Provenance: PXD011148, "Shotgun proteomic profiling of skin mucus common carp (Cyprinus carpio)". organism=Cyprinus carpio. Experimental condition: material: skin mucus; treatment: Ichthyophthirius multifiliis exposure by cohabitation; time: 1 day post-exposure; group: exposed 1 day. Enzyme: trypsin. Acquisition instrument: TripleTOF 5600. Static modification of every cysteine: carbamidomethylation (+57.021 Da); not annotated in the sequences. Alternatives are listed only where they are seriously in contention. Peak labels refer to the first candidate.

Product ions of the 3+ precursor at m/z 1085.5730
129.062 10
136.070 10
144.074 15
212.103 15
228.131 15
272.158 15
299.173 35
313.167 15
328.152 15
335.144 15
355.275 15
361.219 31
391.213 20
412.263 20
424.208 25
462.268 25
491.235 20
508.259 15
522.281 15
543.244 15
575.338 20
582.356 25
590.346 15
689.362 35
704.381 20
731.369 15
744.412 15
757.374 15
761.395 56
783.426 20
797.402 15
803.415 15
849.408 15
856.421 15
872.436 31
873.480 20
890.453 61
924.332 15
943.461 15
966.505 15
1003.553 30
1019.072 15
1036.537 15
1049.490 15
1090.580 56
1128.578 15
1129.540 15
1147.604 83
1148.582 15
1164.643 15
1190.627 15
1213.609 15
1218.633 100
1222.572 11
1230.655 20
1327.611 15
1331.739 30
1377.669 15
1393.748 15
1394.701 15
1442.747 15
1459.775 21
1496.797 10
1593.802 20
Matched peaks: 299.173 -> internal AVQ; 361.219 -> y3; 462.268 -> y4; 582.356 -> b6; 704.381 -> y6; 872.436 -> y8-18; 873.480 -> b8; 890.453 -> y8; 1003.553 -> y9; 1090.580 -> y10; 1147.604 -> y11; 1213.609 -> b11-17; 1218.633 -> y12; 1230.655 -> b11; 1331.739 -> y13; 1442.747 -> y14-17; 1459.775 -> y14; 1593.802 -> b14-18
Putative peptide: LVAVQAQYQTQFFSLAQLAGSLEGELTSVR
Chance of being right: 0.90
Matched intensity: 45%
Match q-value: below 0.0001
Observed mass: 3253.697 Da
Order not shown by the fragments: L1-A6, Q7-Y8, Q9-Q11, F12-A16, E23-G24, E25-L26, S28-R30